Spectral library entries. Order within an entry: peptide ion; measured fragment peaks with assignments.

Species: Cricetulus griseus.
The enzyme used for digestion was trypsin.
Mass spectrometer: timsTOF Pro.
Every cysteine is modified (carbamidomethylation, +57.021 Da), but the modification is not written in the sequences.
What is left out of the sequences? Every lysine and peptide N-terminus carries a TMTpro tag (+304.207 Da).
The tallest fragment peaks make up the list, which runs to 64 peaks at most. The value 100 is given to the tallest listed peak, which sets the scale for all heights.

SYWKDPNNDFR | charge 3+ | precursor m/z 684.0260
116.0730 6; 120.0810 27 (immonium F);
125.0690 3; 136.0770 8 (immonium Y);
142.0610 4; 168.0890 2;
175.1190 18 (y1); 184.1000 4;
191.0880 3; 195.0730 4;
202.0920 2; 212.1000 3;
223.0960 3; 229.1590 6;
230.1710 1; 235.1180 2;
237.1180 3; 253.2440 73;
255.2520 81; 257.2560 85;
259.2630 100; 263.2770 75;
265.2830 94; 287.1340 3;
289.1350 4; 295.1610 2;
305.1760 2; 313.1910 2;
315.1780 10; 317.1800 20;
322.1870 13 (y2); 333.1110 3;
339.1170 3; 379.1900 4;
392.2450 3 (b1); 434.2600 1;
548.3680 3; 555.3070 3 (b2);
626.2950 2; 719.3970 2;
745.3260 6 (y6-17); 748.3860 1 (y9^2);
762.3500 63 (y6); 785.4350 1;
830.4040 3; 864.9400 3 (b9^2);
877.3760 3 (y7); 936.9640 4;
959.9630 2; 984.5120 1;
1127.5861 5; 1130.5970 3;
1133.6100 5; 1288.7209 18 (b5);
1381.8060 2; 1499.8120 4 (b7);
1729.8550 6; 1875.9390 3 (b10);
1888.9290 24; 1891.9370 10;
1893.9449 32; 1895.9470 8;
2048.1030 2; 2050.1001 55
Estimated confidence: very strong